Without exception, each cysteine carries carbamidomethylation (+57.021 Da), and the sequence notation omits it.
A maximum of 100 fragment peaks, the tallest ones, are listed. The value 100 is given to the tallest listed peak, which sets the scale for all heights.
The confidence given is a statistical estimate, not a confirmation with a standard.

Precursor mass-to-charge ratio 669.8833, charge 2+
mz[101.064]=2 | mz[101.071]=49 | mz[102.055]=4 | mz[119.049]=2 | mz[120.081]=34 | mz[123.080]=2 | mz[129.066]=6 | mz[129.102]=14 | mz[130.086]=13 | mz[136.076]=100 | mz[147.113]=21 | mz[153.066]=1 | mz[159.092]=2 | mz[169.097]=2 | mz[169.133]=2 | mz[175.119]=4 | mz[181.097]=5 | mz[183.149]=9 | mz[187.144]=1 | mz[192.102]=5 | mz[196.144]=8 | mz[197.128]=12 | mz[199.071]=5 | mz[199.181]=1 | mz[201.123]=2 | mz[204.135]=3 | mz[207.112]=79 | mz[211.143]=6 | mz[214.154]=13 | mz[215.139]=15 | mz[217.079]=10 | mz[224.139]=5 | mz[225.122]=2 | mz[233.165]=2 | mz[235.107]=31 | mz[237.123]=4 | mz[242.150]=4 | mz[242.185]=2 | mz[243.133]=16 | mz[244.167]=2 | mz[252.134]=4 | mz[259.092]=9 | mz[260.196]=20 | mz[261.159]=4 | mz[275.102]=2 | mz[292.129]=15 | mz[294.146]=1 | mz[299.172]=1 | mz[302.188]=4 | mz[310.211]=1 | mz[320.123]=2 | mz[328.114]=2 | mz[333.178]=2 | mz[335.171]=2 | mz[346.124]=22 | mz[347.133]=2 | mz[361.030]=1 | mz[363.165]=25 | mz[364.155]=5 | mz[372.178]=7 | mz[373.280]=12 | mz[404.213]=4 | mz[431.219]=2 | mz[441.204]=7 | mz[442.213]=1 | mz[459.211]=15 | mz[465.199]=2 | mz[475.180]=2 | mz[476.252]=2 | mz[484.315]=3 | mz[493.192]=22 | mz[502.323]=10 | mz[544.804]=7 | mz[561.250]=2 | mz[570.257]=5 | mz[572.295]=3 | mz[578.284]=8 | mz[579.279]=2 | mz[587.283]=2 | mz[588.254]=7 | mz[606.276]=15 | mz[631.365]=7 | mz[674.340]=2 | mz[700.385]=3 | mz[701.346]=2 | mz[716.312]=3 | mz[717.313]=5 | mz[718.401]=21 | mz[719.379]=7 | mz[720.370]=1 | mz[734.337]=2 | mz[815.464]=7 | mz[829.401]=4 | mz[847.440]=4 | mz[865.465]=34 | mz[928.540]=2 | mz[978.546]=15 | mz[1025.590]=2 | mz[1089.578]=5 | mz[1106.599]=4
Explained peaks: 147.113: y1; 204.135: y2; 333.178: y3; 404.213: y4; 815.464: y8; 928.540: y9; 1025.590: y10; 243.133: b2; 129.102: y1-H2O; 130.086: y1-NH3; 225.122: b2-H2O; 215.139: a2; 101.071: imm Q; 102.055: imm E
Candidates, best first:
#1 LEAPIVQALAEGK	probable
PTMs: none; Calculated mass: 1337.7555 Da; Mass error: -2.6 ppm; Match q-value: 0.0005; From protein: Heat shock protein Hsp70 (HSP70F, B7GE61); Measured neutral mass: 1337.752 Da
Another precursor seems to contribute: AYQIFSEEILK [z=2] - 235.107: b2; 260.196: y2; 363.165: b3; 373.280: y3; 476.252: b4; 502.323: y4; 631.365: y5; 718.401: y6; 865.465: y7; 978.546: y8; 1106.599: y9

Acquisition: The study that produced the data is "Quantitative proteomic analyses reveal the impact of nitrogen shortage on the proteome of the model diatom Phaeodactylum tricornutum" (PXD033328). The sample originates from Phaeodactylum tricornutum. The digestion used trypsin. Precursors were fragmented using HCD; instrument: Q Exactive HF.